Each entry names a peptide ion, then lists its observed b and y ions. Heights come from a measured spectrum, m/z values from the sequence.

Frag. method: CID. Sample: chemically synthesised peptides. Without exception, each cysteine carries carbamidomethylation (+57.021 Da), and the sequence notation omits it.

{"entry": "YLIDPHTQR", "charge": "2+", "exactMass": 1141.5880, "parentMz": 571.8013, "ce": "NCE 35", "mz_values": [271.146,277.155,303.178,319.672,370.192,377.186,390.239,404.225,420.716,433.728,484.745,490.270,505.266,541.284,602.318,638.337,739.377,753.364,840.425,866.448,968.484], "intensity_values": [3,36,3,27,2,5,8,10,2,48,2,11,49,6,2,100,5,52,3,39,2], "annotation": ["y4++","b2","y2","y5++","b6++","y6++","b3","y3","b7++","y7++","b8++","y8++","b4","y4","b5","y5","b6","y6","b7","y7","b8"]}

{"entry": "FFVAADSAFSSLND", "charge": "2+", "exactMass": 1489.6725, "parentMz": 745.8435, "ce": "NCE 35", "mz_values": [248.088,295.144,361.172,394.213,448.204,465.250,535.236,536.287,651.314,682.304,753.341,809.383,840.373,955.400,956.451,1026.438,1043.483,1097.475,1130.515,1243.599], "intensity_values": [12,19,12,25,19,19,56,37,56,100,6,50,56,37,100,37,37,37,12,50], "annotation": ["y2","b2","y3","b3","y4","b4","y5","b5","b6","y6","y7","b8","y8","y9","b9","y10","b10","y11","b11","b12"]}

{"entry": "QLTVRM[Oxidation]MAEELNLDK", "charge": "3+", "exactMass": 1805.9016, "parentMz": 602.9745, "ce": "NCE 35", "mz_values": [242.150,262.140,375.224,430.722,438.725,466.240,474.244,489.267,531.760,538.765,598.367,683.329,731.393,732.863,773.392,783.387,830.905,839.929,860.436,931.473], "intensity_values": [4,8,12,8,4,17,8,29,8,12,12,42,29,21,8,100,8,4,75,21], "annotation": ["b2","y2","y3","y7++","b7++","y8++","b8++","y4","y9++","b9++","b5","y11++","y6","y12++","b13++","y13++","b14++","y14++","y7","y8"]}

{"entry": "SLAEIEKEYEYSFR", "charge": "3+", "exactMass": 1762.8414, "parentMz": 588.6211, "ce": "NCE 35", "mz_values": [201.123,272.160,286.645,322.187,401.203,409.219,432.698,450.737,497.219,514.287,532.269,561.267,572.283,596.790,625.788,643.330,678.322,682.330,701.325,721.838,746.851,771.425,782.370,864.389,900.467,1063.531,1192.573], "intensity_values": [9,4,3,3,4,10,5,3,1,4,5,6,28,5,12,3,7,16,13,3,16,1,100,3,10,3,3], "annotation": ["b2","b3","y4++","y2","b4","y3","y6++","b8++","y7++","b5","b9++","y8++","y4","b10++","y9++","b6","b11++","y10++","y5","b12++","y11++","b7","y12++","y6","b8","b9","b10"]}

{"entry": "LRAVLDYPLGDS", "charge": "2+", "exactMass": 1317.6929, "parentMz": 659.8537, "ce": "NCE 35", "mz_values": [221.077,270.192,278.098,341.230,440.298,464.766,488.235,521.308,549.819,553.382,603.312,607.332,651.298,668.409,766.325,831.472,879.409,928.525,1041.609,1049.515,1098.631], "intensity_values": [2,3,2,1,14,8,74,11,11,17,5,92,32,28,8,100,9,3,30,3,9], "annotation": ["y2","b2","y3","b3","b4","b8++","y5","b9++","b10++","b5","y11++","b11++","y6","b6","y7","b7","y8","b8","b9","y10","b10"]}

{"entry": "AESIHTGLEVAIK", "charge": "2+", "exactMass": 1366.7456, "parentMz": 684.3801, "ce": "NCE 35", "mz_values": [201.087,260.197,288.119,320.158,331.234,336.718,348.669,365.229,401.203,405.211,415.753,430.302,469.733,484.282,519.267,538.262,540.824,554.785,559.345,584.340,611.327,639.310,648.862,672.429,696.331,729.451,809.415,830.498,938.458,967.557,1037.526,1080.641,1108.563,1167.673,1221.647], "intensity_values": [5,9,9,3,11,2,3,1,4,3,1,29,5,57,16,37,14,14,15,90,9,39,16,7,4,64,8,98,26,100,19,7,34,11,33], "annotation": ["b2","y2","b3","b6++","y3","y6++","b7++","y7++","b4","b8++","y8++","y4","b9++","y9++","b10++","b5","y10++","b11++","y5","y11++","b12++","b6","y12++","y6","b7","y7","b8","y8","b9","y9","b10","y10","b11","y11","b12"]}

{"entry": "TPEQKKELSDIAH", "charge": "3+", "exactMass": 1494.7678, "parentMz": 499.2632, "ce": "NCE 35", "mz_values": [156.077,170.603,199.108,227.114,228.116,271.632,328.150,340.198,356.703,392.695,421.224,455.225,456.209,477.766,520.790,542.257,578.796,584.304,584.820,635.338,649.341,655.341,670.856,697.867,712.399,784.384,841.441,912.479], "intensity_values": [20,78,10,12,4,10,8,16,14,10,29,29,20,100,12,37,29,10,29,18,49,24,98,37,6,14,2,2], "annotation": ["y1","y3++","b2","y2","y4++","y5++","b3","y3","b6++","y7++","b7++","y4","b4","b8++","y9++","y5","b10++","b5","y10++","b11++","y11++","y6","b12++","y12++","b6","y7","b7","y8"]}

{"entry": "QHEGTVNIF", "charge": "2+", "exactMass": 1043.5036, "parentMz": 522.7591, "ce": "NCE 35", "mz_values": [166.086,277.122,279.170,383.678,393.213,395.167,440.220,458.730,492.282,553.237,652.305,766.348,779.393,879.432], "intensity_values": [17,3,11,19,9,1,100,3,7,2,10,38,3,30], "annotation": ["y1","b5++","y2","b7++","y3","b3","b8++","y8++","y4","b5","b6","b7","y7","b8"]}

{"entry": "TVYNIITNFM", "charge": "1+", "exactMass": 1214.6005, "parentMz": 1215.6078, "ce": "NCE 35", "mz_values": [478.230,591.314,625.301,704.398,738.385,805.445,852.428,919.488,1015.492,1066.557,1114.560], "intensity_values": [2,5,9,15,3,10,8,36,6,100,2], "annotation": ["b4","b5","y5","b6","y6","b7","y7","b8","y8","b9","y9"]}

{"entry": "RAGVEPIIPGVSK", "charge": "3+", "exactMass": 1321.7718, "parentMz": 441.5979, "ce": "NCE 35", "mz_values": [147.113,228.146,234.145,244.147,257.143,285.167,300.689,305.669,357.231,362.211,384.235,390.235,405.758,418.753,467.279,470.279,487.287,513.278,519.813,545.324,548.324,583.843,588.840,600.372,610.331,713.456,723.415,810.508,836.499], "intensity_values": [2,2,2,23,10,2,15,14,3,24,15,3,100,84,8,2,78,70,2,3,4,1,3,40,8,8,27,10,6], "annotation": ["y1","b2","y2","y5++","b5++","b3","y6++","b6++","y7++","b7++","b4","y4","y8++","b8++","b9++","y9++","y5","b5","y10++","b11++","y11++","y12++","b12++","y6","b6","y7","b7","y8","b8"]}

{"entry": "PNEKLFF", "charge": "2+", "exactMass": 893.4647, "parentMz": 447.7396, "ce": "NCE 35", "mz_values": [166.086,212.103,235.124,313.155,341.146,342.192,365.200,399.213,426.239,469.241,554.334,582.325,683.376,729.393,797.419], "intensity_values": [70,29,15,45,21,17,100,5,14,23,23,27,61,79,53], "annotation": ["y1","b2","b4++","y2","b3","y5++","b6++","y6++","y3","b4","y4","b5","y5","b6","y6"]}

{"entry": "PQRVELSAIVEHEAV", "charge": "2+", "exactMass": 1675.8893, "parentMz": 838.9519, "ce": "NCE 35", "mz_values": [382.220,441.246,455.225,497.788,584.267,610.331,611.843,680.373,683.336,723.415,744.894,780.412,790.426,796.420,810.447,867.457,881.484,954.489,994.568,1067.573,1093.636,1222.679,1295.684,1359.738], "intensity_values": [1,1,7,1,6,5,4,33,9,7,100,89,3,4,4,2,6,4,21,3,27,35,1,2], "annotation": ["b3","b8++","y4","b9++","y5","b5","b11++","b12++","y6","b6","b13++","b14++","y14++","y7","b7","y8","b8","y9","b9","y10","b10","b11","y12","b12"]}

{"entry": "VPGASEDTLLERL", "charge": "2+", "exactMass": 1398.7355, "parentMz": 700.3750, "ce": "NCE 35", "mz_values": [288.203,325.187,417.246,530.330,541.262,634.828,643.414,650.841,656.289,744.461,859.488,870.420,983.504,988.531,1075.563,1112.547,1146.600,1203.622,1300.674], "intensity_values": [2,2,4,5,1,13,7,100,6,10,7,1,1,5,13,1,2,11,1], "annotation": ["y2","b4","y3","y4","b6","b12++","y5","y12++","b7","y6","y7","b9","b10","y8","y9","b11","y10","y11","y12"]}

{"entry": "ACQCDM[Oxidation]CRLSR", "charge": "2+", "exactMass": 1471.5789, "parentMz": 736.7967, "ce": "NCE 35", "mz_values": [419.705,635.191,691.367,838.402], "intensity_values": [50,75,100,75], "annotation": ["y6++","b5","y5","y6"]}